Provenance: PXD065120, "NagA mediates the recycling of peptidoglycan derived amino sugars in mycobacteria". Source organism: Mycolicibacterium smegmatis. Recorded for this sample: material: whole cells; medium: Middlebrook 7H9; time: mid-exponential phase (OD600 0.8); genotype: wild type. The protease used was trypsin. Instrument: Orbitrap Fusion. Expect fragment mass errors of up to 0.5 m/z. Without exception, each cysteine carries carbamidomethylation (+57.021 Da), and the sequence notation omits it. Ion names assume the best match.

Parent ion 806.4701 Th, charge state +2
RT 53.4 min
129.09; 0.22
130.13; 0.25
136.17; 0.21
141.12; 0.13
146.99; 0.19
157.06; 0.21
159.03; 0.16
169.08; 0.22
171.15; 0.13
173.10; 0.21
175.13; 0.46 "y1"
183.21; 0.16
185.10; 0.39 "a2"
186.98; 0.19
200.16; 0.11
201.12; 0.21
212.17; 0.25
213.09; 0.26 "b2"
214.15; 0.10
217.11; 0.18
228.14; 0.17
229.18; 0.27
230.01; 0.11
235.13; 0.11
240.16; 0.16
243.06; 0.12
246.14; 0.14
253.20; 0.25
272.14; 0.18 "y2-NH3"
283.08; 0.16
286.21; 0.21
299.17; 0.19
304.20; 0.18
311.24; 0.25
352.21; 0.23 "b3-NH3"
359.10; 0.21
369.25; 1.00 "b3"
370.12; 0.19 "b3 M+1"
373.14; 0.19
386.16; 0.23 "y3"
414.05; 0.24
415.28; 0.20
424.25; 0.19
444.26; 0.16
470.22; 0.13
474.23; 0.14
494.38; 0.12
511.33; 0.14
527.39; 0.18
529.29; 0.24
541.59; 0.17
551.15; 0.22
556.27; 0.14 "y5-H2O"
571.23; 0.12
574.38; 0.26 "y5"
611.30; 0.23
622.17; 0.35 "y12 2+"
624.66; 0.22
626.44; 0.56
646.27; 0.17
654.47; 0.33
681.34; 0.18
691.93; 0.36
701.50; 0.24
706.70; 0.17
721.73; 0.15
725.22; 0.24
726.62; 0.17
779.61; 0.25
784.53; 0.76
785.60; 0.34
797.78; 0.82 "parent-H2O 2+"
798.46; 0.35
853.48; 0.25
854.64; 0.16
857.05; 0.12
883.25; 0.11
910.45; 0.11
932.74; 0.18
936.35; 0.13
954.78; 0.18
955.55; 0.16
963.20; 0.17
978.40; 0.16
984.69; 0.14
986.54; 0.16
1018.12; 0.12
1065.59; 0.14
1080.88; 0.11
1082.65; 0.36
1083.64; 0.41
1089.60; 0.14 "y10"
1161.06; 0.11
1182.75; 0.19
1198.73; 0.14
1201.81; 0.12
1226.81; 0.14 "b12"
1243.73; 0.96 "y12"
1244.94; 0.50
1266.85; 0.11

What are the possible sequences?
VLRPGGVFLVSTPNR
Probability: 99%

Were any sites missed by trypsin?
No.

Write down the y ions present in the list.
y1, y3, y5, y10 and y12.

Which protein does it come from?
Probable S-adenosylmethionine-dependent methyltransferase MSMEG_2350/MSMEI_2290 (MSMEG_2350, A0QUV5), residues 132 to 146.